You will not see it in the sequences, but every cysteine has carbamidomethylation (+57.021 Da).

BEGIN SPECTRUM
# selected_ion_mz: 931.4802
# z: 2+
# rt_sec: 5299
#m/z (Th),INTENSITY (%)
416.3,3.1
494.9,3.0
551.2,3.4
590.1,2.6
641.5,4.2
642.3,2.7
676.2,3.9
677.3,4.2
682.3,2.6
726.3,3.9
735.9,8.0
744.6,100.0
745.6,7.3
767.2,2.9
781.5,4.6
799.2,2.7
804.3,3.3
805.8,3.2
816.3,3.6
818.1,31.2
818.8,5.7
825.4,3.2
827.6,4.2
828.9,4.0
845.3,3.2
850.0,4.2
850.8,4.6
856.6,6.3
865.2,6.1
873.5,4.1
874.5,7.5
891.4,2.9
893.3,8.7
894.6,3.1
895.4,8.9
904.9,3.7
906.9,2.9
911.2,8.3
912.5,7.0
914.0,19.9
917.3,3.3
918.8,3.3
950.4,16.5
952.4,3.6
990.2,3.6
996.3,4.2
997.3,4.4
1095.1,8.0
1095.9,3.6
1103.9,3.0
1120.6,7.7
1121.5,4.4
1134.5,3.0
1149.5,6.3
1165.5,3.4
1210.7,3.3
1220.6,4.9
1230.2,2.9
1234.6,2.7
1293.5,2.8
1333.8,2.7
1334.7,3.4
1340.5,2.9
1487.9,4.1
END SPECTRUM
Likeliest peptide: not identified

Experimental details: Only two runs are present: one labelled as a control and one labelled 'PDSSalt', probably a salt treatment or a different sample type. enzyme=trypsin. Tandem mass spectra were obtained by CID. Low-resolution MS/MS; allow 0.5 m/z on fragment masses.